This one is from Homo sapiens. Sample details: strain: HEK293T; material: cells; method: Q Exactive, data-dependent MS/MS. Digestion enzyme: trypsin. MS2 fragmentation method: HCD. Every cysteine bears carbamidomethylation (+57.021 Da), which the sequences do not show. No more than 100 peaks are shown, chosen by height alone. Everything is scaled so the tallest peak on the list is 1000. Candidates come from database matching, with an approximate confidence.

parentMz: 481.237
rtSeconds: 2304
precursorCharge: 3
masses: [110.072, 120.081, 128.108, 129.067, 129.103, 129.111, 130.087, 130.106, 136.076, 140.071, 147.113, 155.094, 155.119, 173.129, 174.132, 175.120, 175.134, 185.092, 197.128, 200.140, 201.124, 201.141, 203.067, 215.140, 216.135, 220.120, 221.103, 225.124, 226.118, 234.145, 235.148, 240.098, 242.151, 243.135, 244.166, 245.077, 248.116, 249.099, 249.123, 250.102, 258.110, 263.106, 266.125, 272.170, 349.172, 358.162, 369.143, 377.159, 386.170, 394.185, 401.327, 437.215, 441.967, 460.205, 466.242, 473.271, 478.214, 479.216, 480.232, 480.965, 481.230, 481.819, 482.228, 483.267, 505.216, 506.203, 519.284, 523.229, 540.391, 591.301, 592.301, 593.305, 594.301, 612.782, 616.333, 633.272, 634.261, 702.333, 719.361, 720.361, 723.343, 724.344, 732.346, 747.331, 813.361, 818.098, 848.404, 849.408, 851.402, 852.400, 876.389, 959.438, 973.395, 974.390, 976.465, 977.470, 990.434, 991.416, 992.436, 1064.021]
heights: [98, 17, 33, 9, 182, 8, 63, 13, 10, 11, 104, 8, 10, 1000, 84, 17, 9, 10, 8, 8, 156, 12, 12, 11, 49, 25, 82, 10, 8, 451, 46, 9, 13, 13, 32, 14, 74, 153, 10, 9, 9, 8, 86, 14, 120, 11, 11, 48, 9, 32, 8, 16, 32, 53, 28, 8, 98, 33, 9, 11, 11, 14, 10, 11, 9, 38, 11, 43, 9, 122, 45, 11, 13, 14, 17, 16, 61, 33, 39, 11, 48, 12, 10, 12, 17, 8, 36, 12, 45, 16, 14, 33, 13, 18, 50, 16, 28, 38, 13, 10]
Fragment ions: {"147.113": "y1 +K", "234.145": "y2 +S", "349.172": "y3 +D", "478.214": "y4 +E", "591.301": "y5 +L", "719.361": "y6 +Q", "848.404": "y7 +E", "976.465": "y8 +Q", "201.124": "b2 +SL", "466.242": "b4 +QH", "594.301": "b5 +Q", "723.343": "b6 +E", "851.402": "b7 +Q", "129.103": "y1-H2O", "130.087": "y1-NH3", "216.135": "y2-H2O", "460.205": "y4-H2O", "702.333": "y6-NH3", "959.438": "y8-NH3", "612.782": "y10-NH3²⁺", "173.129": "a2", "203.067": "internal DS", "215.140": "internal LE-CO", "225.124": "internal LE-H2O", "240.098": "internal QE-H2O", "242.151": "internal LQ", "243.135": "internal LE", "245.077": "internal ED", "258.110": "internal QE", "266.125": "internal QH", "358.162": "internal LED", "386.170": "internal QEQ", "394.185": "internal QHQ", "523.229": "internal QHQE", "110.072": "H immonium", "130.106": "y1-H2O 13C", "174.132": "a2 13C", "175.134": "a2 13C2", "235.148": "y2 13C", "479.216": "y4 13C", "592.301": "y5 13C", "593.305": "y5 13C2", "720.361": "y6 13C", "724.344": "b6 13C", "849.408": "y7 13C", "852.400": "b7 13C", "977.470": "y8 13C"}
Peptide candidates:
#1 SLQHQEQLEDSK	99%
Modified residues: none | Molecular formula: C59H96N18O24 | Protein: Protein PIMREG (PIMREG, Q9BSJ6) | Protein positions: 16-27 | Protein's organism: Homo sapiens | Measured neutral mass: 1440.689 Da